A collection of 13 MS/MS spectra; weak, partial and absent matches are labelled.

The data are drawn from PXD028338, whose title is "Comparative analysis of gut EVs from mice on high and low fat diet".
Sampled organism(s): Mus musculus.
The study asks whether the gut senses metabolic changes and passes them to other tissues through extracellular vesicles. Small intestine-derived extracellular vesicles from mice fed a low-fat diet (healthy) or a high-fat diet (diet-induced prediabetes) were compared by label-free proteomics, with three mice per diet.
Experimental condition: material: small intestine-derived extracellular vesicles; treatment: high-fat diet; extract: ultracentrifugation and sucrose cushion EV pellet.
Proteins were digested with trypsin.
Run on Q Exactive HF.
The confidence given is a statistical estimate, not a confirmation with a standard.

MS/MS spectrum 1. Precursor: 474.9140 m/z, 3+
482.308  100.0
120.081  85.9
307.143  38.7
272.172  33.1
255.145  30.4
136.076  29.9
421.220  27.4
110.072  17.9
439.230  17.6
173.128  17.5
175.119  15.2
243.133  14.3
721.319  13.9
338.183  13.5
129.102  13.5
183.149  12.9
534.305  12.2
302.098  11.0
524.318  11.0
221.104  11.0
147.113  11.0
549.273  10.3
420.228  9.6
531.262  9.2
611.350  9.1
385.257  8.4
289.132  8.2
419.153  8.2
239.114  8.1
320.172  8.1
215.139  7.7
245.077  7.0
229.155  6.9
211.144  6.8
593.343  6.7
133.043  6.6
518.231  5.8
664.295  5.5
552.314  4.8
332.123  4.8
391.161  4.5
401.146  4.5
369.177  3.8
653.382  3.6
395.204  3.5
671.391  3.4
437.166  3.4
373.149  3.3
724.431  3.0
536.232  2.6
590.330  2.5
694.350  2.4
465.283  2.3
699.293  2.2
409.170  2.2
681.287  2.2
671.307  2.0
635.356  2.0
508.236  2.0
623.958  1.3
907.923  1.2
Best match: SN(+0.98)SFVYLEPLPR
P(correct): 95%
Theoretical neutral mass: 1421.7191 Da
Mass error: +0.8 ppm
Neutral mass: 1421.720 Da
Order not shown by the fragments: S1-F4
Interpreted peaks: 175.119 [y(1)]; 272.172 [y(2)]; 385.257 [y(3)]; 482.308 [y(4)]; 611.350 [y(5)]; 724.431 [y(6)]; 437.166 [b(4)]; 536.232 [b(5)]; 699.293 [b(6)]; 255.145 [y(2)-NH3]; 465.283 [y(4)-NH3]; 593.343 [y(5)-H2O]; 419.153 [b(4)-H2O]; 681.287 [b(6)-H2O]; 409.170 [a(4)]; 671.307 [a(6)]; 183.149 [int PL-CO]; 211.144 [int PL]; 215.139 [int LE-CO]; 243.133 [int LE]; 120.081 [F immonium]; 136.076 [Y immonium]

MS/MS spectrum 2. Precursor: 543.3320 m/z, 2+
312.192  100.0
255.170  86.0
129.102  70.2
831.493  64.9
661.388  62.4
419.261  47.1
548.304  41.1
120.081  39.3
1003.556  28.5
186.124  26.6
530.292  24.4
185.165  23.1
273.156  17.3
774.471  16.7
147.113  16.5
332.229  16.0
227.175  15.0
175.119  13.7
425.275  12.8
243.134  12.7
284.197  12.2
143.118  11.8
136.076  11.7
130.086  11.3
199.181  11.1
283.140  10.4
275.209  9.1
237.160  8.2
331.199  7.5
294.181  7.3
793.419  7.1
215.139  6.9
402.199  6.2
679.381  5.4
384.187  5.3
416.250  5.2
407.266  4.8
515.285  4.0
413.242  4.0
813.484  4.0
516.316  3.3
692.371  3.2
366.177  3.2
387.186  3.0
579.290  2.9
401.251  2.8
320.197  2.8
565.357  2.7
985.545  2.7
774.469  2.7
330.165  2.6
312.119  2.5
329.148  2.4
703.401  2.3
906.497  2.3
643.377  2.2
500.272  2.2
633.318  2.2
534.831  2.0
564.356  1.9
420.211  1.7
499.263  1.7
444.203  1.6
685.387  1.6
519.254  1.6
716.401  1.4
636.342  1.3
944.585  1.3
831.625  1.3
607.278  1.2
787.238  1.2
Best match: (+27.99)-ILGLIESGKK
P(correct): 85%
Next best: another sequence or form [15%]
Theoretical neutral mass: 1084.6492 Da
Mass error: +0.2 ppm
Neutral mass: 1084.649 Da
Order not shown by the fragments: none
Interpreted peaks: 147.113 [y(1)]; 275.209 [y(2)]; 332.229 [y(3)]; 419.261 [y(4)]; 548.304 [y(5)]; 661.388 [y(6)]; 331.199 [y(6)++]; 774.471 [y(7)]; 831.493 [y(8)]; 416.250 [y(8)++]; 944.585 [y(9)]; 255.170 [b(2)]; 312.192 [b(3)]; 425.275 [b(4)]; 129.102 [y(1)-H2O]; 130.086 [y(1)-NH3]; 401.251 [y(4)-H2O]; 530.292 [y(5)-H2O]; 643.377 [y(6)-H2O]; 813.484 [y(8)-H2O]; 237.160 [b(2)-H2O]; 294.181 [b(3)-H2O]; 407.266 [b(4)-H2O]; 227.175 [a(2)]; 284.197 [a(3)]; 186.124 [int GK]; 215.139 [int IE-CO]; 243.134 [int IE]; 273.156 [int SGK]; 330.165 [int IES]; 387.186 [int IESG]; 402.199 [int ESGK]; 413.242 [int GLIE]

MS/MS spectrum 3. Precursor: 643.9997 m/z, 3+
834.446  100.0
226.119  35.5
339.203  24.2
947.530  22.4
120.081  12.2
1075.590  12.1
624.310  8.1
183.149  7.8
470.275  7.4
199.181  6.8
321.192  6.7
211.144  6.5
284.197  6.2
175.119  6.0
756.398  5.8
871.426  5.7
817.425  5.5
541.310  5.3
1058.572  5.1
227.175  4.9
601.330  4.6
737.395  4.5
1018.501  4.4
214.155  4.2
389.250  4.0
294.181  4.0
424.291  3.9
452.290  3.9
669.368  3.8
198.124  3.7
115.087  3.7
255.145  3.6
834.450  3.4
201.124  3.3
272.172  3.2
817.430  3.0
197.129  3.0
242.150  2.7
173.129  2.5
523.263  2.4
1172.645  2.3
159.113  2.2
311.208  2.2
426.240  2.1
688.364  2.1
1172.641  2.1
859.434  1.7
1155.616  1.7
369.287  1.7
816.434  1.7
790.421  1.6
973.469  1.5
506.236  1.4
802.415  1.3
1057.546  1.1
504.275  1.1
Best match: not identified
Neutral mass: 1928.977 Da

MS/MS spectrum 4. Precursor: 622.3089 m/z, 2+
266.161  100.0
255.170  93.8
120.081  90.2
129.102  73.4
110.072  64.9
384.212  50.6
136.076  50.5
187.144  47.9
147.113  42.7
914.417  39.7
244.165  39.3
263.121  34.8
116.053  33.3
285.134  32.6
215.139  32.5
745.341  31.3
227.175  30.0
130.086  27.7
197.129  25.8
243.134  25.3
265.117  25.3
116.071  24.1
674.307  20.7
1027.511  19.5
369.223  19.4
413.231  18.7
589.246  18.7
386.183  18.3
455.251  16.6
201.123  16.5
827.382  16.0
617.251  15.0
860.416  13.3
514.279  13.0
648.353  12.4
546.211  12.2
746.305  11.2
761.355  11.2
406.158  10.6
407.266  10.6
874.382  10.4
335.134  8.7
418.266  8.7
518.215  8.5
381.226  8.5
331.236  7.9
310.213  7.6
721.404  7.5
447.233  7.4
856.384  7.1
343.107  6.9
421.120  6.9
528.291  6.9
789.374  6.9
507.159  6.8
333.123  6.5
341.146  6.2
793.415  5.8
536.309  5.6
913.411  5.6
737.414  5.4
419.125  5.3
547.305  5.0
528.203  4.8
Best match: (+27.99)-LLEAC(+57.02)TFHKP
P(correct): 90%
Theoretical neutral mass: 1242.6067 Da
Mass error: -2.8 ppm
Neutral mass: 1242.603 Da
Order not shown by the fragments: L1-L2, C5-T6
Interpreted peaks: 116.071 [y(1)]; 244.165 [y(2)]; 381.226 [y(3)]; 528.291 [y(4)]; 789.374 [y(6)]; 860.416 [y(7)]; 255.170 [b(2)]; 384.212 [b(3)]; 455.251 [b(4)]; 386.183 [y(6)-H2O++]; 227.175 [a(2)]; 333.123 [int AC(+57.02)T]; 413.231 [int FHK]; 514.279 [int TFHK]; 546.211 [int C(+57.02)TFH]; 110.072 [H immonium]; 120.081 [F immonium]

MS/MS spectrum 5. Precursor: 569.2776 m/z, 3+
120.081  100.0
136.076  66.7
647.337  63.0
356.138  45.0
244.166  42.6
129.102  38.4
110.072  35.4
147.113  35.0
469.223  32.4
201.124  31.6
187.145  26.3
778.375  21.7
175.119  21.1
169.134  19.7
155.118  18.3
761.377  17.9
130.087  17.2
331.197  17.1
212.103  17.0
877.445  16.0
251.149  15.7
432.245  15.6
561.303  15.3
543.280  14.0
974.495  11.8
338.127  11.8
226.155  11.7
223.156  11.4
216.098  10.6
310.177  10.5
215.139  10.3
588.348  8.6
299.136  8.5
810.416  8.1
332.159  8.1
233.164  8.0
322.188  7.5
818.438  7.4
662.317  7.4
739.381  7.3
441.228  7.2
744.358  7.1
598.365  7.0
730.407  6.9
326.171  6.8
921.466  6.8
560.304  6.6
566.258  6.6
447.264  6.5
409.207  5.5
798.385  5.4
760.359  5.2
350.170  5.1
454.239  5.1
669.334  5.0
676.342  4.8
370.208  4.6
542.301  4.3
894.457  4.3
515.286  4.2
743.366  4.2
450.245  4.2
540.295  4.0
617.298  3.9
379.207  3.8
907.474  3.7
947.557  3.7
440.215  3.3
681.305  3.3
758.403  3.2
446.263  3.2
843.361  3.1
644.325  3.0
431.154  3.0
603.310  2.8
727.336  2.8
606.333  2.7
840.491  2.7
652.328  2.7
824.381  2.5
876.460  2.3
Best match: SMHLVTEFNSQTSPK
P(correct): 99%
Theoretical neutral mass: 1704.8141 Da
Mass error: -1.8 ppm
Neutral mass: 1704.811 Da
Peptide ends: one end was not made by the enzyme
Order not shown by the fragments: S1-H3, V5-T6
Interpreted peaks: 147.113 [y(1)]; 244.166 [y(2)]; 331.197 [y(3)]; 432.245 [y(4)]; 560.304 [y(5)]; 647.337 [y(6)]; 761.377 [y(7)]; 356.138 [b(3)]; 469.223 [b(4)]; 669.334 [b(6)]; 798.385 [b(7)]; 129.102 [y(1)-H2O]; 130.087 [y(1)-NH3]; 226.155 [y(2)-H2O]; 543.280 [y(5)-NH3]; 743.366 [y(7)-H2O]; 744.358 [y(7)-NH3]; 338.127 [b(3)-H2O]; 326.171 [b(6)-H2O++]; 441.228 [a(4)]; 201.124 [int VT]; 216.098 [int SQ]; 223.156 [int HL-CO]; 251.149 [int HL]; 110.072 [H immonium]; 120.081 [F immonium]

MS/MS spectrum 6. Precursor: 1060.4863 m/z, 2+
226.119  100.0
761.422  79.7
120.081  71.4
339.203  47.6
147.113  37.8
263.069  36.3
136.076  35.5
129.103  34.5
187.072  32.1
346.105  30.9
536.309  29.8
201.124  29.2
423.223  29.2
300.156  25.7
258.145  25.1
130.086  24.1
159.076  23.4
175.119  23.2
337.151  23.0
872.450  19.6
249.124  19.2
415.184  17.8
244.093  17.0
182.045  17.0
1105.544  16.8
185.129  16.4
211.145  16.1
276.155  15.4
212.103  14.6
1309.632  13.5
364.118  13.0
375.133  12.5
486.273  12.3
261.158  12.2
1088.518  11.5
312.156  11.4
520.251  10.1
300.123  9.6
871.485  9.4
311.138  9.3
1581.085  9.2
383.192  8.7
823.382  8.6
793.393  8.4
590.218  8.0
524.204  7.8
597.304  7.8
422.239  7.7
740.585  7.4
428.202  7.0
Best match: DALDM(+15.99)TFGFTDQPQLFEK with an M+1 precursor
P(correct): 99%
Theoretical neutral mass: 2117.9616 Da
Neutral mass: 2118.958 Da (M+1 peak)
Order not shown by the fragments: D1-A2, M5-F7, G8-F9, T10-Q12, P13-Q14
Interpreted peaks: 147.113 [y(1)]; 276.155 [y(2)]; 423.223 [y(3)]; 536.309 [y(4)]; 761.422 [y(6)]; 1105.544 [y(9)]; 1309.632 [y(11)]; 187.072 [b(2)]; 300.156 [b(3)]; 415.184 [b(4)]; 129.103 [y(1)-H2O]; 130.086 [y(1)-NH3]; 258.145 [y(2)-H2O]; 872.450 [y(7)-NH3]; 1088.518 [y(9)-NH3]; 159.076 [a(2)]; 185.129 [int AL]; 226.119 [int QP]; 244.093 [int DQ]; 249.124 [int TF]; 261.158 [int LF]; 263.069 [int DM(+15.99)]; 339.203 [int PQL]; 346.105 [int DM(+15.99)T-H2O]; 364.118 [int DM(+15.99)T]; 486.273 [int PQLF]; 120.081 [F immonium]

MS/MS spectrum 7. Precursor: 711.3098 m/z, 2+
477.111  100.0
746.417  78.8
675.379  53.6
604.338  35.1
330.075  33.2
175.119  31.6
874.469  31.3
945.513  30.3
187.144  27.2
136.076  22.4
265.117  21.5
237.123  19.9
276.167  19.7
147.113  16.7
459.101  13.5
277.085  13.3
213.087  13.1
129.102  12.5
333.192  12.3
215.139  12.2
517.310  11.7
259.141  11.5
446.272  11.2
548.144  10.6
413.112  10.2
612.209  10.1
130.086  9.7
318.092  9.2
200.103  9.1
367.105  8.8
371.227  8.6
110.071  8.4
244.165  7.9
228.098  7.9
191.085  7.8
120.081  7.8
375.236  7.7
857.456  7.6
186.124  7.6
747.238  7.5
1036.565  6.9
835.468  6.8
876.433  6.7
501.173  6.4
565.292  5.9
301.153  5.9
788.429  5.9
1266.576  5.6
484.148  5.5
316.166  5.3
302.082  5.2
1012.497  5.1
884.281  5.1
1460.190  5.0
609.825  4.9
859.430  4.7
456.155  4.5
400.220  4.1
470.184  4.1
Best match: C(+39.99)GEM(+15.99)AQAASAAVTR
P(correct): 70%
Next best: another sequence or form [30%]
Neutral mass: 1420.605 Da
Interpreted peaks: 175.119 [y(1)]; 276.167 [y(2)]; 375.236 [y(3)]; 446.272 [y(4)]; 517.310 [y(5)]; 604.338 [y(6)]; 675.379 [y(7)]; 746.417 [y(8)]; 874.469 [y(9)]; 945.513 [y(10)]; 330.075 [b(3)]; 477.111 [b(4)]; 548.144 [b(5)]; 747.238 [b(7)]; 259.141 [y(2)-NH3]; 857.456 [y(9)-NH3]; 413.112 [b(4)-CH4SO]; 459.101 [b(4)-H2O]; 484.148 [b(5)-CH4SO]; 612.209 [b(6)-CH4SO]; 302.082 [a(3)]; 200.103 [int AQ]; 277.085 [int EM(+15.99)]; 301.153 [int AASA]

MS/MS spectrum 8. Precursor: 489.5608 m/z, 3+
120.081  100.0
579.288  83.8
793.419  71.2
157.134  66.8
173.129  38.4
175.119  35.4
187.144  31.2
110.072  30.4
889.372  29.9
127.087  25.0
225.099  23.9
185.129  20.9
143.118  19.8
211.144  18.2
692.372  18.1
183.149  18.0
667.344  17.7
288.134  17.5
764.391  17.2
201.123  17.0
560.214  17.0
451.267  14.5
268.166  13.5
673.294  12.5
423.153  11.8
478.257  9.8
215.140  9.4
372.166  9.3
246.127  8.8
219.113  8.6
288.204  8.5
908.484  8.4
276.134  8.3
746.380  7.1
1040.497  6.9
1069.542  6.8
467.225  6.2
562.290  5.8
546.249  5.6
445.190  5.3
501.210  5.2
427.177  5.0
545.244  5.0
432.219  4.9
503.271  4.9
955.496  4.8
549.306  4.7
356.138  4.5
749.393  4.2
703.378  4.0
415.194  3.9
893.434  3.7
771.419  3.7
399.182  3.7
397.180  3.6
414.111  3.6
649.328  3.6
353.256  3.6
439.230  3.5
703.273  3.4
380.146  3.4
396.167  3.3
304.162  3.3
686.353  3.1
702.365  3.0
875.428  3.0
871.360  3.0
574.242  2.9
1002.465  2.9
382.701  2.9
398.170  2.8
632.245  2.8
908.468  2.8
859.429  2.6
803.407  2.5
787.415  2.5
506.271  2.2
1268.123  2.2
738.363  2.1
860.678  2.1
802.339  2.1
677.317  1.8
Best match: AMSHFEPSEYIR
P(correct): 99%
Theoretical neutral mass: 1465.6660 Da
Mass error: -3.7 ppm
Neutral mass: 1465.661 Da
Peptide ends: one end was not made by the enzyme
Order not shown by the fragments: A1-H4, S8-E9
Interpreted peaks: 175.119 [y(1)]; 288.204 [y(2)]; 451.267 [y(3)]; 667.344 [y(5)]; 764.391 [y(6)]; 382.701 [y(6)++]; 893.434 [y(7)]; 1040.497 [y(8)]; 427.177 [b(4)]; 574.242 [b(5)]; 703.273 [b(6)]; 562.290 [y(4)-H2O]; 649.328 [y(5)-H2O]; 746.380 [y(6)-H2O]; 875.428 [y(7)-H2O]; 399.182 [a(4)]; 546.249 [a(5)]; 356.138 [int MSH]; 372.166 [int SHF]; 380.146 [int SEY]; 501.210 [int SHFE]; 110.072 [H immonium]; 120.081 [F immonium]

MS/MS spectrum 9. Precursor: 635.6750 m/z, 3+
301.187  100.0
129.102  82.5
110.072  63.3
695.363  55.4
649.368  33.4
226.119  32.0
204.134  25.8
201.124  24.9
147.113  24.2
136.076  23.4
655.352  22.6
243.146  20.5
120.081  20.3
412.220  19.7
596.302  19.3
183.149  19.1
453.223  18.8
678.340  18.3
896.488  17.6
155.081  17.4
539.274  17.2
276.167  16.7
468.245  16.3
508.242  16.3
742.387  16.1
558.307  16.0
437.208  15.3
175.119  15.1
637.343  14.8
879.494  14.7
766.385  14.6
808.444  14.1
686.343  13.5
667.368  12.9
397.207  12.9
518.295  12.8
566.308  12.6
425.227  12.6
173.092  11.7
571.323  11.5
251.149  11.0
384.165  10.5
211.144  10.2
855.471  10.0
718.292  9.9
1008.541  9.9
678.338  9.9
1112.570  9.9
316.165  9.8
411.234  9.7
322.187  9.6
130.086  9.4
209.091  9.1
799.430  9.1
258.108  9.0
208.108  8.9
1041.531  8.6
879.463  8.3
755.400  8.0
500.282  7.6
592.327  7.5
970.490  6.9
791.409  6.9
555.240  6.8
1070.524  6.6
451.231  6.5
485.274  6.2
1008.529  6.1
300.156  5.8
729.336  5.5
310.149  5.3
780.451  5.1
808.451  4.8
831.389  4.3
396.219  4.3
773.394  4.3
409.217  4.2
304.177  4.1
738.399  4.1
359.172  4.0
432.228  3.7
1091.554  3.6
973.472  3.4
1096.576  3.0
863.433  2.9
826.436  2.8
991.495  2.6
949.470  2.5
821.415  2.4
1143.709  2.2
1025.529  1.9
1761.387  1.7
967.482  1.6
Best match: KNPFAHLAEPLDAAQPGK with an M+1 precursor
P(correct): 99%
Theoretical neutral mass: 1902.9952 Da
Neutral mass: 1904.003 Da (M+1 peak)
Order not shown by the fragments: K1-N2, P3-A5
Interpreted peaks: 147.113 [y(1)]; 204.134 [y(2)]; 301.187 [y(3)]; 500.282 [y(5)]; 571.323 [y(6)]; 686.343 [y(7)]; 799.430 [y(8)]; 896.488 [y(9)]; 1025.529 [y(10)]; 1096.576 [y(11)]; 243.146 [b(2)]; 558.307 [b(5)]; 695.363 [b(6)]; 808.444 [b(7)]; 879.494 [b(8)]; 1008.529 [b(9)]; 738.399 [b(14)++]; 879.463 [b(17)++]; 129.102 [y(1)-H2O]; 130.086 [y(1)-NH3]; 411.234 [y(4)-H2O]; 412.220 [y(4)-NH3]; 226.119 [b(2)-NH3]; 322.187 [b(3)-H2O]; 678.338 [b(6)-NH3]; 791.409 [b(7)-NH3]; 396.219 [b(7)-NH3++]; 991.495 [b(9)-NH3]; 667.368 [a(6)]; 780.451 [a(7)]; 155.081 [int PG]; 183.149 [int PL-CO]; 211.144 [int PL]; 251.149 [int HL]; 258.108 [int DAA]; 300.156 [int LDA]; 316.165 [int PFA]; 359.172 [int NPF]; 397.207 [int PLDA]; 451.231 [int HLAE]; 453.223 [int PFAH]; 468.245 [int PLDAA]; 566.308 [int PFAHL]; 596.302 [int PLDAAQ]; 110.072 [H immonium]; 120.081 [F immonium]

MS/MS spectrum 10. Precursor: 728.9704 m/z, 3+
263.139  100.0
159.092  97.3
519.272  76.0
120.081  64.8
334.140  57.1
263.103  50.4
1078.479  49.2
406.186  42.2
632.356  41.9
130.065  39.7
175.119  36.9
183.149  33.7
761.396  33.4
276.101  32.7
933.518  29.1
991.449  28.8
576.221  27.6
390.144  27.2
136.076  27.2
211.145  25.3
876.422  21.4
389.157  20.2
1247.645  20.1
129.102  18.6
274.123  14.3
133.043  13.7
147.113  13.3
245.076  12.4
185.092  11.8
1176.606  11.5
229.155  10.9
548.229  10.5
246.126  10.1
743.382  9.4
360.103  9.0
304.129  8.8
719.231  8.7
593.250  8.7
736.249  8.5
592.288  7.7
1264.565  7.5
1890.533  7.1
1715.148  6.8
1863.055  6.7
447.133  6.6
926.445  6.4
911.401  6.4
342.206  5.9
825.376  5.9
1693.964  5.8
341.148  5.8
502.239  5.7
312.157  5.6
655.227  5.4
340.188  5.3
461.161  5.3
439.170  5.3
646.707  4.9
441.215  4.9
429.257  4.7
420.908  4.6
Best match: M(+15.99)QNWC(+57.02)PSWSDDEIIC(+57.02)AR with an M+1 precursor
P(correct): 99%
Theoretical neutral mass: 2182.8870 Da
Neutral mass: 2183.889 Da (M+1 peak)
Order not shown by the fragments: M1-Q2, P6-S7, C15-A16
Interpreted peaks: 175.119 [y(1)]; 406.186 [y(3)]; 519.272 [y(4)]; 632.356 [y(5)]; 761.396 [y(6)]; 876.422 [y(7)]; 991.449 [y(8)]; 1078.479 [y(9)]; 1264.565 [y(10)]; 276.101 [b(2)]; 390.144 [b(3)]; 576.221 [b(4)]; 736.249 [b(5)]; 389.157 [y(3)-NH3]; 502.239 [y(4)-NH3]; 743.382 [y(6)-H2O]; 719.231 [b(5)-NH3]; 548.229 [a(4)]; 185.092 [int PS]; 245.076 [int DE]; 246.126 [int IC(+57.02)-CO]; 274.123 [int IC(+57.02)]; 360.103 [int DDE]; 447.133 [int SDDE]; 461.161 [int NWC(+57.02)]; 133.043 [C(cam) immonium]; 159.092 [W immonium]

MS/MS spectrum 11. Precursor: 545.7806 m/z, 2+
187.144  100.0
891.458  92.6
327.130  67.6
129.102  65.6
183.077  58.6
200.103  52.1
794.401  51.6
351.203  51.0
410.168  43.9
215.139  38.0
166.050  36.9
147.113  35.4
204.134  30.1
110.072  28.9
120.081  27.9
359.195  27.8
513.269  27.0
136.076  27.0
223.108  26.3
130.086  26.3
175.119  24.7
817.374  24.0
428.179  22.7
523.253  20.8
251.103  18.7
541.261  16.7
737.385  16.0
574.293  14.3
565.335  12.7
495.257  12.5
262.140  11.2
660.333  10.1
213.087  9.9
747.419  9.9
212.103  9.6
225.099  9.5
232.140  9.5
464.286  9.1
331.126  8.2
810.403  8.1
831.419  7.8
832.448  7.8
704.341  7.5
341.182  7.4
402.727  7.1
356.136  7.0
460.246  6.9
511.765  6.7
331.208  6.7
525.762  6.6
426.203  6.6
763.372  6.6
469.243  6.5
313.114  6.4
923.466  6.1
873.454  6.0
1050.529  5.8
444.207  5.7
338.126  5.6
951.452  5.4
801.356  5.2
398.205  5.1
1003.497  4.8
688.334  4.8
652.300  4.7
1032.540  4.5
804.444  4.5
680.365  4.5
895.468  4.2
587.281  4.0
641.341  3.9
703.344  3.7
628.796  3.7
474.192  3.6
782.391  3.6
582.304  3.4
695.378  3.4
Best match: AQPGGDTIFGK
P(correct): 99%
Theoretical neutral mass: 1089.5455 Da
Mass error: +1.1 ppm
Neutral mass: 1089.547 Da
Peptide ends: one end was not made by the enzyme
Order not shown by the fragments: A1-Q2
Interpreted peaks: 147.113 [y(1)]; 204.134 [y(2)]; 351.203 [y(3)]; 464.286 [y(4)]; 565.335 [y(5)]; 680.365 [y(6)]; 737.385 [y(7)]; 794.401 [y(8)]; 891.458 [y(9)]; 200.103 [b(2)]; 129.102 [y(1)-H2O]; 130.086 [y(1)-NH3]; 873.454 [y(9)-H2O]; 183.077 [b(2)-NH3]; 212.103 [int PGG]; 327.130 [int PGGD]; 331.126 [int GGDT]; 428.179 [int PGGDT]; 541.261 [int PGGDTI]; 120.081 [F immonium]

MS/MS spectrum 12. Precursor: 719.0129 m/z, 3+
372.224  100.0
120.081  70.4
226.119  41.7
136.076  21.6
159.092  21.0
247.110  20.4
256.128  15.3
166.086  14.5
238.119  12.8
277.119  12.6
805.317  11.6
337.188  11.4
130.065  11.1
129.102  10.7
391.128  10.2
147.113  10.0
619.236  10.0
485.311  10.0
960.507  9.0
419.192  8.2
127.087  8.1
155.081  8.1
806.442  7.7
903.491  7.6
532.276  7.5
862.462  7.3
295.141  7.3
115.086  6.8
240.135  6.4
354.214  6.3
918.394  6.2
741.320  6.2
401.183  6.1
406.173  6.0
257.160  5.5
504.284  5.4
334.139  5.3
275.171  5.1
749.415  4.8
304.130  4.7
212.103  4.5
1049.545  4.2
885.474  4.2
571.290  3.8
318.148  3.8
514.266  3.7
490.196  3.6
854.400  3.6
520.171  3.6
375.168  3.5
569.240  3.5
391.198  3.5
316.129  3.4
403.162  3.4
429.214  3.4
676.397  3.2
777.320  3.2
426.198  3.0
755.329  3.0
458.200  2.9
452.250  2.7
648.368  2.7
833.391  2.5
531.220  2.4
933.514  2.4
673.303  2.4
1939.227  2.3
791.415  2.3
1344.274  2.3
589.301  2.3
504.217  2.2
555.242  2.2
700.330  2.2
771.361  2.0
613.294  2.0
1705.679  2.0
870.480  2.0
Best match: VM(+15.99)AGDEWLFEGPGTYIPQK with an M+1 precursor
P(correct): 99%
Theoretical neutral mass: 2153.0139 Da
Neutral mass: 2154.017 Da (M+1 peak)
Order not shown by the fragments: V1-M2, F9-E10
Interpreted peaks: 147.113 [y(1)]; 275.171 [y(2)]; 372.224 [y(3)]; 485.311 [y(4)]; 648.368 [y(5)]; 749.415 [y(6)]; 806.442 [y(7)]; 903.491 [y(8)]; 452.250 [y(8)++]; 960.507 [y(9)]; 247.110 [b(2)]; 318.148 [b(3)]; 375.168 [b(4)]; 490.196 [b(5)]; 619.236 [b(6)]; 805.317 [b(7)]; 918.394 [b(8)]; 129.102 [y(1)-H2O]; 257.160 [y(2)-H2O]; 354.214 [y(3)-H2O]; 885.474 [y(8)-H2O]; 426.198 [b(5)-CH4SO]; 555.242 [b(6)-CH4SO]; 741.320 [b(7)-CH4SO]; 854.400 [b(8)-CH4SO]; 777.320 [a(7)]; 127.087 [int GP-CO]; 155.081 [int GP]; 212.103 [int GPG]; 226.119 [int PQ]; 238.119 [int PGT-H2O]; 256.128 [int PGT]; 277.119 [int FE]; 316.129 [int EW]; 334.139 [int FEG]; 391.128 [int M(+15.99)AGD]; 419.192 [int PGTY]; 429.214 [int EWL]; 532.276 [int PGTYI]; 120.081 [F immonium]; 136.076 [Y immonium]; 159.092 [W immonium]

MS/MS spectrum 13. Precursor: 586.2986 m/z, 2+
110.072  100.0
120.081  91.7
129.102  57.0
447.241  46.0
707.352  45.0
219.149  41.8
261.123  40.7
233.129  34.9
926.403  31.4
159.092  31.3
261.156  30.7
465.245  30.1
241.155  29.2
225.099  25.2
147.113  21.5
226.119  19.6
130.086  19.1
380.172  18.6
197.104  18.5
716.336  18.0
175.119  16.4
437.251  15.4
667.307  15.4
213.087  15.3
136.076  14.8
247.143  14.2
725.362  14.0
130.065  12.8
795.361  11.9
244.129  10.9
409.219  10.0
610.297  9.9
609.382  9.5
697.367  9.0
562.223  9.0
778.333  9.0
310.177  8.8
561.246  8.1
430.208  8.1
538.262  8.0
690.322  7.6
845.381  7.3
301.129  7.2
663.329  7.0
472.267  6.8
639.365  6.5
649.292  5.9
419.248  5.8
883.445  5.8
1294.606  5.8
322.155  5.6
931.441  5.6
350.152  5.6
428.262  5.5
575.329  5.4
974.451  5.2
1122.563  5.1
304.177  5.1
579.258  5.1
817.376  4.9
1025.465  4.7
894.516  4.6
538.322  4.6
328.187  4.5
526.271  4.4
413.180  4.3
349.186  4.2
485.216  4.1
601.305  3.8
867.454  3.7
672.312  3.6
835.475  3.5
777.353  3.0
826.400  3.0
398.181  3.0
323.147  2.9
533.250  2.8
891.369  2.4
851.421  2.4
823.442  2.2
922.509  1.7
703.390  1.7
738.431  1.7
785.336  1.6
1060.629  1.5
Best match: (+27.99)-IVSHPYWNK
P(correct): 90%
Theoretical neutral mass: 1170.5822 Da
Mass error: +0.4 ppm
Neutral mass: 1170.583 Da
Order not shown by the fragments: I1-V2
Interpreted peaks: 147.113 [y(1)]; 261.156 [y(2)]; 610.297 [y(4)]; 707.352 [y(5)]; 931.441 [y(7)]; 241.155 [b(2)]; 328.187 [b(3)]; 465.245 [b(4)]; 233.129 [b(4)++]; 725.362 [b(6)]; 129.102 [y(1)-H2O]; 130.086 [y(1)-NH3]; 244.129 [y(2)-NH3]; 430.208 [y(3)-NH3]; 690.322 [y(5)-NH3]; 310.177 [b(3)-H2O]; 437.251 [a(4)]; 697.367 [a(6)]; 197.104 [int SH-CO]; 225.099 [int SH]; 261.123 [int PY]; 301.129 [int WN]; 322.155 [int YW-CO]; 350.152 [int YW]; 398.181 [int HPY]; 485.216 [int SHPY]; 561.246 [int PYWN]; 110.072 [H immonium]; 136.076 [Y immonium]; 159.092 [W immonium]